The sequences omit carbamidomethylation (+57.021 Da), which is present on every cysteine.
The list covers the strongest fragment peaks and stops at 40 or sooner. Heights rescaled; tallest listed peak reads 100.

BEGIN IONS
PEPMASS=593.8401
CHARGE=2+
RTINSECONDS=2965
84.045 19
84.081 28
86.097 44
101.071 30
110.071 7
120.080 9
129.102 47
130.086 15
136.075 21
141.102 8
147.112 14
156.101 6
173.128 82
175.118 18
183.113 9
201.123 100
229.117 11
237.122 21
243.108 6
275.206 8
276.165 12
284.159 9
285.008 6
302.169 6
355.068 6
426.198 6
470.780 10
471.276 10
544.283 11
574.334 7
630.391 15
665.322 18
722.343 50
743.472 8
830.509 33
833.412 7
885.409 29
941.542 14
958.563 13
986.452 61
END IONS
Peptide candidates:
- DIQSINGALKK	0.99
PTMs: none | Chemical formula: C51H91N15O17 | Intensity explained: 52% | Bonds covered: 6 of 10 | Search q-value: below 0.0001 | Neutral mass: 1185.666 Da | Order not fixed by the main ion series: D1-I2, N6-L9
Fragment assignments: 147.112 = y1, 275.206 = y2, 630.391 = y6, 743.472 = y7, 830.509 = y8, 958.563 = y9, 229.117 = b2, 129.102 = y1-18, 130.086 = y1-17, 941.542 = y9-17, 470.780 = y9-18^2, 471.276 = y9-17^2, 426.198 = b4-18, 201.123 = a2, 243.108 = NGA internal, 84.045 = imm Q-17, 84.081 = imm K-17, 86.097 = imm L/I, 101.071 = imm Q

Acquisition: This sample is of Mytilus edulis origin. Sample conditions: material: digestive gland mitochondria; extract: phosphoprotein enrichment; treatment: normoxic control. Protein digestion was performed with trypsin. Instrument: Q Exactive.